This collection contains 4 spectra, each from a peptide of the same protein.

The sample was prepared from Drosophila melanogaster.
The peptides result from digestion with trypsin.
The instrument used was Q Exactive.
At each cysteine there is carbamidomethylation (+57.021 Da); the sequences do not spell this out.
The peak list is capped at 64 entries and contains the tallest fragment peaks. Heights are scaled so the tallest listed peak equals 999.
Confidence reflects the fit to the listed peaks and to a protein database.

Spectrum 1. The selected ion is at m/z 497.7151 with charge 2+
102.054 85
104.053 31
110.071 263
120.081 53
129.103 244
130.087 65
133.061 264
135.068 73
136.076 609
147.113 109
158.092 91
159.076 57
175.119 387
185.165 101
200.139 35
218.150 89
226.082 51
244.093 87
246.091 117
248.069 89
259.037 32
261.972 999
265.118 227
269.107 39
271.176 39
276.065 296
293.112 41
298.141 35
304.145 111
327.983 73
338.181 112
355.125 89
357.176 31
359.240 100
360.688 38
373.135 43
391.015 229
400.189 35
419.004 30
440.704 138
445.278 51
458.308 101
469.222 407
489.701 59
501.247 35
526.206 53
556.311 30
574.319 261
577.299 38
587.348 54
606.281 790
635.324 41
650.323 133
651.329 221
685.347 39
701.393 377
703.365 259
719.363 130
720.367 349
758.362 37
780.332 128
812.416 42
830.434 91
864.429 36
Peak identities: 104.053 immonium M, 110.071 immonium H, 136.076 immonium Y, 158.092 y1-NH3, 175.119 y1, 248.069 a2, 276.065 b2, 338.181 y2, 469.222 y3, 526.206 b4, 606.281 y4, 719.363 y5
First choice: DCLHMYR - confident, 99%
Probable co-eluting peptide: YENEVALR, charge 2, m/z 497.25; its peaks: 293.112 b2, 359.240 y3, 458.308 y4, 587.348 y5, 701.393 y6, 830.434 y7

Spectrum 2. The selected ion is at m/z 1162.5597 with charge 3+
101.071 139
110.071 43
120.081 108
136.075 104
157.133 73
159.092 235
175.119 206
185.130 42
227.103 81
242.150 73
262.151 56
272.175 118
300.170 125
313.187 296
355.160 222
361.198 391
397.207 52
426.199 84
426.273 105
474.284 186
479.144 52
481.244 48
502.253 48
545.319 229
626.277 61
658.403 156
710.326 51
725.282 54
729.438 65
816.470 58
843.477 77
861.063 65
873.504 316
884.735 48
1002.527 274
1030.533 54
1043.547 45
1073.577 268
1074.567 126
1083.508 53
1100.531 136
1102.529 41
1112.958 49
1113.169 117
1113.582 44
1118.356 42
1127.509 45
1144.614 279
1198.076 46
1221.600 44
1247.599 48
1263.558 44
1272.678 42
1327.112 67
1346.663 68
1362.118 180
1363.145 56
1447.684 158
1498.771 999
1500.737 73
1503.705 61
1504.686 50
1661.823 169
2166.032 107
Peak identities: 101.071 immonium Q, 120.081 immonium F, 136.075 immonium Y, 157.133 a2, 159.092 immonium W, 175.119 y1, 185.130 b2, 227.103 int. PE, 242.150 int. LQ, 272.175 int. IW-CO, 300.170 int. IW, 313.187 b3, 355.160 int. PEQ, 361.198 y2, 426.199 int. PEQA, 426.273 b4, 474.284 y3, 479.144 int. DSM[Oxidation]E, 545.319 y4, 626.277 int. PEQAAE, 658.403 y5, 729.438 y6, 816.470 y7, 873.504 y8, 1002.527 y9, 1073.577 y10, 1083.508 b10-NH3, 1100.531 b10, 1144.614 y11, 1247.599 b11, 1272.678 y12, 1346.663 b12, 1498.771 y14, 1661.823 y15
First choice: ALQLQGCTEVFVDSM[Oxidation]EYPEQAAEGSALAIWR - fairly confident, 90%

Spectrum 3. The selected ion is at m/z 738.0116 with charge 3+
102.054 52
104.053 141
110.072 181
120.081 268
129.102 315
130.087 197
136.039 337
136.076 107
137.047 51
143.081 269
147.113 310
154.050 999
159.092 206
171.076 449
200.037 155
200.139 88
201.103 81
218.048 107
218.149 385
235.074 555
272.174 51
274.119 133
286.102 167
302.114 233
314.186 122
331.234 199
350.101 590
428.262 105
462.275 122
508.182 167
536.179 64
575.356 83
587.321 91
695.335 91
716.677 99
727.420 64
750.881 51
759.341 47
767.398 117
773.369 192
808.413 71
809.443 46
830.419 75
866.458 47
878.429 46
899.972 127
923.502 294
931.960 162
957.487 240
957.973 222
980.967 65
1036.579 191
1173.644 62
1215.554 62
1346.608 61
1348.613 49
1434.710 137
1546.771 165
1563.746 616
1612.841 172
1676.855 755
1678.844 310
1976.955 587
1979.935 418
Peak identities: 102.054 immonium E, 104.053 immonium M, 110.072 immonium H, 120.081 immonium F, 129.102 y1-H2O, 130.087 y1-NH3, 147.113 y1, 159.092 immonium W, 171.076 b2-CH4SO, 200.139 y2-H2O, 218.149 y2, 235.074 b2, 274.119 int. DW-CO, 286.102 b3-CH4SO, 302.114 int. DW, 331.234 y3, 350.101 b3, 462.275 y4, 508.182 a4, 536.179 b4, 575.356 y5, 587.321 y10++, 716.677 precursor-CH4SO+++, 773.369 y13-H2O++, 809.443 y7, 830.419 y14-NH3++, 899.972 y15-CH4SO++, 923.502 y8, 931.960 y15++, 980.967 y16-NH3++, 1036.579 y9, 1173.644 y10, 1434.710 y12, 1563.746 y13, 1612.841 y14-CH4SO, 1676.855 y14
First choice: SM[Oxidation]DWIEM[Oxidation]NHLNSFLMIAK - confident, 99%

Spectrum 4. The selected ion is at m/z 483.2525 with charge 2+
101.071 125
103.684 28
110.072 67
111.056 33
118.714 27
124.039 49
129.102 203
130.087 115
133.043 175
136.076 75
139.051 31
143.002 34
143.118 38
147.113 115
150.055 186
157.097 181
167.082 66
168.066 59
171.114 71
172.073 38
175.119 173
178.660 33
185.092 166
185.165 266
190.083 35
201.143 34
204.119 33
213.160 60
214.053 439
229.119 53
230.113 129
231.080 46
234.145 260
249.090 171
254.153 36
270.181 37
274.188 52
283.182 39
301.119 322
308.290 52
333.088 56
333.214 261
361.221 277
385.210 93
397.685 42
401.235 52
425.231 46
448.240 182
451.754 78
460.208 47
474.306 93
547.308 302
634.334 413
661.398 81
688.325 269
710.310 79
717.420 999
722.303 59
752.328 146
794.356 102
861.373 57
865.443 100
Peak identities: 129.102 y1-H2O, 130.087 y1-NH3, 147.113 y1, 185.092 b2-CH4SO, 231.080 b2-H2O, 234.145 y2, 249.090 b2, 270.181 int. GIV, 333.214 y3, 385.210 int. GIVD, 448.240 y4, 547.308 y5, 717.420 y7
First choice: TM[Oxidation]GIVDVSK - confident, 99%

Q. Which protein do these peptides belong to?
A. Cytosol aminopeptidase (S-Lap5, Q8T4F1).

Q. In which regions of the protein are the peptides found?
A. ALQLQGCTEVFVDSMEYPEQAAEGSALAIWR (158-188), SMDWIEMNHLNSFLMIAK (263-280), DCLHMYR (323-329), TMGIVDVSK (383-391).

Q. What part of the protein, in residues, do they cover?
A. Sequence coverage is 12% (65 of 549 residues).